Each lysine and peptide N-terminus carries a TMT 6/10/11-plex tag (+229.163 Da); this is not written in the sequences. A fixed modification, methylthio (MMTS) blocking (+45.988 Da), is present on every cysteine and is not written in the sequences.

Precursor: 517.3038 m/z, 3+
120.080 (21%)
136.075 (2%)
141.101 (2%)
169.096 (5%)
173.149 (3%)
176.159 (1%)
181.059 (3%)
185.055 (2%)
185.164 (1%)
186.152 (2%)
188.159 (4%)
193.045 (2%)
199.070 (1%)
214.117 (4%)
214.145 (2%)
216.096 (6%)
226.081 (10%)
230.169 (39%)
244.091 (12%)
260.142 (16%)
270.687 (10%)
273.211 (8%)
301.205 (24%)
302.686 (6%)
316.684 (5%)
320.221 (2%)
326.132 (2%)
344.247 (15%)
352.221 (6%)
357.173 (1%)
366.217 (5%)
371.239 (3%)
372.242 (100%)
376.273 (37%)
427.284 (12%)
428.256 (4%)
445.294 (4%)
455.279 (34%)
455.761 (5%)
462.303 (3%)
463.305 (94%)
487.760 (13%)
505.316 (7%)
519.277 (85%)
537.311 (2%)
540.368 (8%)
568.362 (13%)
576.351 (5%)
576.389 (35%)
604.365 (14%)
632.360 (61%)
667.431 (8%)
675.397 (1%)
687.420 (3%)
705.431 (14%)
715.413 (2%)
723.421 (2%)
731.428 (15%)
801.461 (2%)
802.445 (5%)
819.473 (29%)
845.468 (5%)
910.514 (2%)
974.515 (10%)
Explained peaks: 519.277 -> y7++; 230.169 -> tag ion; 376.273 -> y1; 576.389 -> y3; 819.473 -> y5; 301.205 -> b1; 731.428 -> b5; 705.431 -> y4; 974.515 -> b7; 667.431 -> b5-CH4SO; 273.211 -> a1; 802.445 -> y5-NH3; 845.468 -> b6; 687.420 -> y4-H2O; 801.461 -> y5-H2O; 910.514 -> b7-CH4SO
Best hit: ALVAM[+15.9949]NESLK - fair, 70%; or ALVAM[+15.9949]NELSK - speculative, 30%
Observed mass: 1548.890 Da

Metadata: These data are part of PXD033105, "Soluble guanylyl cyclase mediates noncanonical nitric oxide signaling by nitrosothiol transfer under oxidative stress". Organisms in this study: Mus musculus and Rattus norvegicus. Proteins were cut into peptides with trypsin. The spectra were recorded on Q Exactive HF.